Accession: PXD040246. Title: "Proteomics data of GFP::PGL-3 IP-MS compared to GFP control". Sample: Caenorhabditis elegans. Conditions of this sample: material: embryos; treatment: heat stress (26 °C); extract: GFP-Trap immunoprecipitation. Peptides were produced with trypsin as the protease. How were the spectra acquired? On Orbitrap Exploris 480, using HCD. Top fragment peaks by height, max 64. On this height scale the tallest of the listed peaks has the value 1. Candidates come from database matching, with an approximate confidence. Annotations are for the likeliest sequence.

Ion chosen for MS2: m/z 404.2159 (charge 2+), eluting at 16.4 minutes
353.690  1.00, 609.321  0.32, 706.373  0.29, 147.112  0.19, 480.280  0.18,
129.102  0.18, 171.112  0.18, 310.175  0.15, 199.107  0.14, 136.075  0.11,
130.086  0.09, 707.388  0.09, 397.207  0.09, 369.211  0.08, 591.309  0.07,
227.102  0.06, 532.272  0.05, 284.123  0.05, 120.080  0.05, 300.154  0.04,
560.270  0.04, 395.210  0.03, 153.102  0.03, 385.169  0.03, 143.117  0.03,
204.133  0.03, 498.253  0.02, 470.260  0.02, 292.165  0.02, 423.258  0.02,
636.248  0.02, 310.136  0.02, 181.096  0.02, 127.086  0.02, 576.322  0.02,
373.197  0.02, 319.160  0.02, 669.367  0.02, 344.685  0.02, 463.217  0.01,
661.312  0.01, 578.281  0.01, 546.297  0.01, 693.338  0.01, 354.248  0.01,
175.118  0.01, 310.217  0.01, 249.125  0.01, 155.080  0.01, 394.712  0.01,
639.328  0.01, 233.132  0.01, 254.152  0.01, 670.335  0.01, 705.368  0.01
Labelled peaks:
y6^2+: 353.69
y5: 609.32
y6: 706.37
y1: 147.11
y4: 480.28
y1-H2O: 129.10
a2: 171.11
y2: 310.18
b2: 199.11
imm(Y): 136.08
y1-NH3: 130.09
internal PEGI: 397.21
y5-H2O: 591.31
internal PE: 227.10
internal PEG: 284.12
a3: 300.15
internal PEGIY: 560.27
p-H2O^2+: 395.21
b4: 385.17
b5: 498.25
a5: 470.26
y2-H2O: 292.17
y3: 423.26
b3-H2O: 310.14
b2-H2O: 181.10
y6-H2O^2+: 344.69
internal EGIY: 463.22
b6: 661.31
Plausible peptides:
1) TPEGIYK	99%
Chemical formula: C37H58N8O12
Matched intensity: 84%
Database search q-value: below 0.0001
Protein: 26S proteasome non-ATPase regulatory subunit 2 (rpn-1, Q9GZH5)